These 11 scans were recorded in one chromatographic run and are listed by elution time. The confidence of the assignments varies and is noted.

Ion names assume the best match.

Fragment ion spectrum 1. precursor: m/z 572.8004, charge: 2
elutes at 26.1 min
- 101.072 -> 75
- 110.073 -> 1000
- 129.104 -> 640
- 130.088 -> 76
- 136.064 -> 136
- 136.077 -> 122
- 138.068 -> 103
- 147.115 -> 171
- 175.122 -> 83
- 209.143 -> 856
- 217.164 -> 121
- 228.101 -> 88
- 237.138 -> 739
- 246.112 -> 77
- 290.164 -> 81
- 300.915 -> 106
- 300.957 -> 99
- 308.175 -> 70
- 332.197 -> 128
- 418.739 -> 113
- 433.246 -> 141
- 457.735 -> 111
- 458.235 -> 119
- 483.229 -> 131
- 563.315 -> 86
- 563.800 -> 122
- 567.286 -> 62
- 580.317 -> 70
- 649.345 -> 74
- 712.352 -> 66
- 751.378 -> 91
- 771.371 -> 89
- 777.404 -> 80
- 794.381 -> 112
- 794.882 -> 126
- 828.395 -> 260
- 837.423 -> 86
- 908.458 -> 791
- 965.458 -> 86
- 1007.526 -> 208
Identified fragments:
147.115,y1
332.197,y3
433.246,y4
580.317,y5
837.423,y7
908.458,y8
1007.526,y9
237.138,b2
308.175,b3
712.352,b6
129.104,y1-H2O
130.088,y1-NH3
290.164,b3-H2O
209.143,a2
101.072,Imm-Q
110.073,Imm-H
Proposed sequence: HVAEQFTGQK
Estimated probability: 0.99

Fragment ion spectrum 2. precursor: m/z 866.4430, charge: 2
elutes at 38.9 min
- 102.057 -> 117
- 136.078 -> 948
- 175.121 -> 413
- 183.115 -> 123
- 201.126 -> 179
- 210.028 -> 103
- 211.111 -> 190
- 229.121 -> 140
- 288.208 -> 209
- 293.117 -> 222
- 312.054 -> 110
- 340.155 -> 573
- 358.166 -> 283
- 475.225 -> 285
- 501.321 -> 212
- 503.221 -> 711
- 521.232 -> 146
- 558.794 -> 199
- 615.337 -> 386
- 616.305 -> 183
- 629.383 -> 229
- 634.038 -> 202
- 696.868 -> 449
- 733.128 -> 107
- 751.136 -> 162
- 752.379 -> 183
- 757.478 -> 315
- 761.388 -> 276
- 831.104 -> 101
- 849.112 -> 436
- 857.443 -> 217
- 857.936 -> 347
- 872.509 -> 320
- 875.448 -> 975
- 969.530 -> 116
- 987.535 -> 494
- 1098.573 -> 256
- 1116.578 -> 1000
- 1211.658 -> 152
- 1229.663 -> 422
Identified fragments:
175.121,y1
288.208,y2
501.321,y4
629.383,y5
757.478,y6
872.509,y7
987.535,y8
1116.578,y9
558.794,y9^2
1229.663,y10
615.337,y10^2
696.868,y11^2
752.379,y12^2
229.121,b2
340.155,b3
503.221,b4
616.305,b5
969.530,y8-H2O
1098.573,y9-H2O
1211.658,y10-H2O
211.111,b2-H2O
102.057,a1
201.126,a2
475.225,a4
857.443,parent-H2O^2
857.936,parent-NH3^2
358.166,IED internal
521.232,YIED internal
136.078,Imm-Y
Proposed sequence: EVE[-18.0106]YIEDDKQNVIR
Estimated probability: 0.75
Other contenders: E[-18.0106]VEYIEDDKQNVIR (0.10)
Same sequence; the site is what is uncertain.

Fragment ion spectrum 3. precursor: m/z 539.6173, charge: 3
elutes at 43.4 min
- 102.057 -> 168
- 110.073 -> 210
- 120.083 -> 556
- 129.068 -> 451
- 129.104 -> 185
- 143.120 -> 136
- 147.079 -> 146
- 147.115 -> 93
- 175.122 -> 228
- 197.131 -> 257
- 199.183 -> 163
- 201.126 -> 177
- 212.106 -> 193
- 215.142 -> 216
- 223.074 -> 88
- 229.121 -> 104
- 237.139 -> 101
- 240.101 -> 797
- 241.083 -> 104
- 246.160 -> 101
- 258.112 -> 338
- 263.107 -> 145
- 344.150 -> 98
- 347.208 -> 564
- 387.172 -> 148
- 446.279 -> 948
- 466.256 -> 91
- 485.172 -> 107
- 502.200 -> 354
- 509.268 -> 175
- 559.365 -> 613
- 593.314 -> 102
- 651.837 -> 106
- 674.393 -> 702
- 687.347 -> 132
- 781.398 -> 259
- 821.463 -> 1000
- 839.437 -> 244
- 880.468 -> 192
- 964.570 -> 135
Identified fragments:
175.122,y1
593.314,y5
781.398,y7
880.468,y8
509.268,y9^2
651.837,y12^2
102.057,a1
215.142,a2
110.073,Imm-H
Proposed sequence: ELADAVHVSTSTVMR at M+1
Estimated probability: 0.98

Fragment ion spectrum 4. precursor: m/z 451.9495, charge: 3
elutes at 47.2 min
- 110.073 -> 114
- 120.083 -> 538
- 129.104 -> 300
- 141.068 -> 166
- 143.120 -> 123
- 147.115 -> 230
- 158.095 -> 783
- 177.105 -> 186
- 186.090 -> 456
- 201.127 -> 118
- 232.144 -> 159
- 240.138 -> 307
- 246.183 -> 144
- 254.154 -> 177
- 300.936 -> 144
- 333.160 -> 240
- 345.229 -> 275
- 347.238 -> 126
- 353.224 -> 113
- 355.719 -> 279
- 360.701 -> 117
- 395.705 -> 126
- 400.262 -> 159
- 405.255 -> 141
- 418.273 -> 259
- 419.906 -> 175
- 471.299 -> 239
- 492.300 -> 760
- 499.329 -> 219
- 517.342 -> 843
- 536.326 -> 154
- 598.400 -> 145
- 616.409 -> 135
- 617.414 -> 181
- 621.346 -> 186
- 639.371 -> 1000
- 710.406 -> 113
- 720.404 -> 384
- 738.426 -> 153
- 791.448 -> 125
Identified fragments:
147.115,y1
246.183,y2
418.273,y4
517.342,y5
616.409,y6
471.299,b5
738.426,b8
129.104,y1-H2O
400.262,y4-H2O
201.127,y4-NH3^2
499.329,y5-H2O
598.400,y6-H2O
Proposed sequence: KTAGIGD[-18.0106]IVVATVK
Estimated probability: 0.35

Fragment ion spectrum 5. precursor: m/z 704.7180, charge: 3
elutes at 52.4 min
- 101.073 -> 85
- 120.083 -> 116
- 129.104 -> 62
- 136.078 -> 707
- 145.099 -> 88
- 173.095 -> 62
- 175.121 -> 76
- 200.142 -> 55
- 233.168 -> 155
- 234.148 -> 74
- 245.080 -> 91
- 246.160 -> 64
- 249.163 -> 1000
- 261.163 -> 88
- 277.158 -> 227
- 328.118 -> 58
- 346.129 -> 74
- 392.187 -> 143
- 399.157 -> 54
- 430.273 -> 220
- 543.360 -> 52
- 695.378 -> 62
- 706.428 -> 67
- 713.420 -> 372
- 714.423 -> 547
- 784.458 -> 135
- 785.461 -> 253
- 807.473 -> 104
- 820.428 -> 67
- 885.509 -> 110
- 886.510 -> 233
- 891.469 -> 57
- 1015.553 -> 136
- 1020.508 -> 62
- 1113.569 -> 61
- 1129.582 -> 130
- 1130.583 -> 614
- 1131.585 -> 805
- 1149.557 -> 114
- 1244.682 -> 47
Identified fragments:
234.148,y2
430.273,y4
543.360,y5
706.428,y6
807.473,y7
173.095,b2
129.104,y1-H2O
145.099,a2
101.073,Imm-Q
120.083,Imm-F
136.078,Imm-Y
Proposed sequence: TAQALEKDGFEITYLPVSK at M+2
Estimated probability: 0.90

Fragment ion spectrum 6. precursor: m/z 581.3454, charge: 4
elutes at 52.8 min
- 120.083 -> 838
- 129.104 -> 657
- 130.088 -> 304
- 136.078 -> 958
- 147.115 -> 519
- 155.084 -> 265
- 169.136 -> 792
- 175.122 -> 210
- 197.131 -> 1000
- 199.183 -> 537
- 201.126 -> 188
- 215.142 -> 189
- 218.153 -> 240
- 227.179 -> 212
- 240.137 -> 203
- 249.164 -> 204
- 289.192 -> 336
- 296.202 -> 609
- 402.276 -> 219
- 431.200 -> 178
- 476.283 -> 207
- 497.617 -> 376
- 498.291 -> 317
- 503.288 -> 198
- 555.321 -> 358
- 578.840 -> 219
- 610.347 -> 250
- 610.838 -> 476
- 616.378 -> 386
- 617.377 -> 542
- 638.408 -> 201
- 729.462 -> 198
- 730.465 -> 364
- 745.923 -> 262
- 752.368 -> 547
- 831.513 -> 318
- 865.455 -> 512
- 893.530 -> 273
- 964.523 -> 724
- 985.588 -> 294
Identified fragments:
147.115,y1
218.153,y2
289.192,y3
402.276,y4
638.408,y6
498.291,y9^2
555.321,y11^2
745.923,y15^2
497.617,y15^3
227.179,b2
831.513,b7
985.588,b9
129.104,y1-H2O
130.088,y1-NH3
201.126,y2-NH3
610.838,y12-NH3^2
199.183,a2
120.083,Imm-F
Proposed sequence: IIDKTLFPGVQGGPLM[+15.9949]HVIAAK at M+1
Estimated probability: 0.90

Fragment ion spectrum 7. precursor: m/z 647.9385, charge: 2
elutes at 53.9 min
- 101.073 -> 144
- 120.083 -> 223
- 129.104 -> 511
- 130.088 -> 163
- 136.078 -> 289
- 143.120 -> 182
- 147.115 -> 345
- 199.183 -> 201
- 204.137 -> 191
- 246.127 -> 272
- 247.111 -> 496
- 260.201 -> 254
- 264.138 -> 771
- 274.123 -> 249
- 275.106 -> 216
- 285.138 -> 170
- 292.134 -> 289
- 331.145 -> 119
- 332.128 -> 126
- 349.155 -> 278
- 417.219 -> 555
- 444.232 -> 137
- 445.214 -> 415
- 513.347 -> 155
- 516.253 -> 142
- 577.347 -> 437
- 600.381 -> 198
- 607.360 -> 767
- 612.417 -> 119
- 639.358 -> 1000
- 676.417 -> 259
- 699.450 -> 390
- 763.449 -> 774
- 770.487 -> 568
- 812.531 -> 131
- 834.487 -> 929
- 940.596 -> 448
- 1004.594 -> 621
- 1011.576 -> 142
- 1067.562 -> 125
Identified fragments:
147.115,y1
204.137,y2
600.381,y6
812.531,y8
130.088,y1-NH3
Proposed sequence: KAIGLVLPSLVGK
Estimated probability: 0.50

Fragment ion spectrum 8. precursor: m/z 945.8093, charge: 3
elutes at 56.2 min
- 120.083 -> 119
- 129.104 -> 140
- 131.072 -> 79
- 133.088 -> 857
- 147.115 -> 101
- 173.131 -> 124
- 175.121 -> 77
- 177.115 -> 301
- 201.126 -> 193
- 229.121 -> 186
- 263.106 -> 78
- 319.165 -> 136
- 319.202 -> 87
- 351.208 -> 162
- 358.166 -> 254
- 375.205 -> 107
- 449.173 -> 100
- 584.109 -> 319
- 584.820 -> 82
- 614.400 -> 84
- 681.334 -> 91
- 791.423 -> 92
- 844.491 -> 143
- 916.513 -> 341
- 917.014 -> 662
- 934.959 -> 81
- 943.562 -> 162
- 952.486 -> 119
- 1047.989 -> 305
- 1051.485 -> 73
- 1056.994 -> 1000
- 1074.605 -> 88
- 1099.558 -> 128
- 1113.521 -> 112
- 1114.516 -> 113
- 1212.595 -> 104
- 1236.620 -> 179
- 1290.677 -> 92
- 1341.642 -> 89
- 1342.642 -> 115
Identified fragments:
175.121,y1
375.205,y3
1051.485,y8
358.166,y3-NH3
229.121,y4-NH3^2
120.083,Imm-F
Proposed sequence: VVAHLTQSSSEAIEMAQDEWFVEAR at M+2
Estimated probability: 0.25

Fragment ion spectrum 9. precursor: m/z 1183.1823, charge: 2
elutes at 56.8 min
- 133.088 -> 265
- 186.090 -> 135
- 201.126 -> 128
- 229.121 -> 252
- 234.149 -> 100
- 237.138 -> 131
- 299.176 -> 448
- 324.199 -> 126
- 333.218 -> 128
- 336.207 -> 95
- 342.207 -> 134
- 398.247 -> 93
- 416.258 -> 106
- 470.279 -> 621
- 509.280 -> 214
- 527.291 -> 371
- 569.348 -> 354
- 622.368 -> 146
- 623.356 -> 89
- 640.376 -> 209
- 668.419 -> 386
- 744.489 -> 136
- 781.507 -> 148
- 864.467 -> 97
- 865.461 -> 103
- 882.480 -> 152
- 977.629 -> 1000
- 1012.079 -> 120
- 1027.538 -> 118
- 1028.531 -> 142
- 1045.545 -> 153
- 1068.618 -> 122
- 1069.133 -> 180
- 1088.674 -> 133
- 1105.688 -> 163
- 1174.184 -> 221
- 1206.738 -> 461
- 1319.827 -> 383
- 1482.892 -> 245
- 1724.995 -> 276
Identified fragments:
234.149,y2
333.218,y3
470.279,y4
569.348,y5
668.419,y6
781.507,y7
977.629,y9
1105.688,y10
1206.738,y11
1319.827,y12
1482.892,y13
1724.995,y15
1012.079,y18^2
1068.618,y19^2
229.121,b2
342.207,b3
527.291,b5
640.376,b6
882.480,b8
1045.545,b9
324.199,b3-H2O
509.280,b5-H2O
622.368,b6-H2O
864.467,b8-H2O
865.461,b8-NH3
1027.538,b9-H2O
201.126,a2
186.090,GQ internal
237.138,VH internal
299.176,IGQ internal
336.207,VVH internal
398.247,VIGQ internal
Proposed sequence: EVIGQINQYLTQPVIVVHVSK at M+1
Estimated probability: 0.99

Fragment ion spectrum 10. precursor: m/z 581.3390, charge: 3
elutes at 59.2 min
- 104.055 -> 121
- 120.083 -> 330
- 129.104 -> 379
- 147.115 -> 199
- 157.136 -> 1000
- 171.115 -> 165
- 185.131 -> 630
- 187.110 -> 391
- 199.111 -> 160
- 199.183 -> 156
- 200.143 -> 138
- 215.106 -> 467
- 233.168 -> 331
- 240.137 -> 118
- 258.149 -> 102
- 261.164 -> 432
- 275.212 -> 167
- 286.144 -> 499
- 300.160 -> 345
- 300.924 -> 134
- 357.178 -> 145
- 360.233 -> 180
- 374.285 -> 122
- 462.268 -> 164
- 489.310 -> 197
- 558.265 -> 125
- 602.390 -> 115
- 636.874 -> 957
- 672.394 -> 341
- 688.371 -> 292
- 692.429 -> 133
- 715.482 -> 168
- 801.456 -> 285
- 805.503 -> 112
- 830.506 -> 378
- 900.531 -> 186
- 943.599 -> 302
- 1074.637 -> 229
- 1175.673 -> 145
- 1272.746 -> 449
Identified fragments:
147.115,y1
275.212,y2
374.285,y3
489.310,y4
602.390,y5
715.482,y6
830.506,y7
943.599,y8
1074.637,y9
1272.746,y11
636.874,y11^2
672.394,y12^2
185.131,b2
300.160,b3
129.104,y1-H2O
157.136,a2
171.115,VA internal
187.110,DV-CO internal
199.111,PT internal
215.106,DV internal
286.144,ADV internal
558.265,PTMLD internal
104.055,Imm-M
Proposed sequence: LADVAPTMLDLLDVKK
Estimated probability: 0.99

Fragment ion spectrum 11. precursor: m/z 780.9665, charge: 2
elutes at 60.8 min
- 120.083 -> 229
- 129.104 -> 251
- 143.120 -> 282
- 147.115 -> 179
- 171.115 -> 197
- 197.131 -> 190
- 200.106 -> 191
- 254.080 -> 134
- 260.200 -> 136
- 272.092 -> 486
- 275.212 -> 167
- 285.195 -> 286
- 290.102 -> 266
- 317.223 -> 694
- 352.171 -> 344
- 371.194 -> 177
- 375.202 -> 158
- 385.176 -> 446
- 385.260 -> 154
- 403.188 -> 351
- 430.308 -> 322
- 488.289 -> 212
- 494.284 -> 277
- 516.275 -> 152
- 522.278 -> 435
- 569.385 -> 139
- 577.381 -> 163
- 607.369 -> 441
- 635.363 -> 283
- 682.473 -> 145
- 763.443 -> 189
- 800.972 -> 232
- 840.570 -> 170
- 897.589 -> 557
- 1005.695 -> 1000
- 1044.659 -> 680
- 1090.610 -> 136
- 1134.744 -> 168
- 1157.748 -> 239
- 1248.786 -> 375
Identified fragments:
147.115,y1
275.212,y2
840.570,y7
897.589,y8
1044.659,y9
1157.748,y10
290.102,b3
403.188,b4
516.275,b5
129.104,y1-H2O
272.092,b3-H2O
385.176,b4-H2O
120.083,Imm-F
Proposed sequence: DSSLLFGPLLEIKK at M+1
Estimated probability: 0.99

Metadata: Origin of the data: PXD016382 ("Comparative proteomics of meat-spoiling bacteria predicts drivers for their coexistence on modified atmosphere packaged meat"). The sample: material: bacterial cells; medium: meat simulation medium; time: exponential growth phase. Digestion was done with trypsin. Acquired on Q Exactive HF-X with HCD.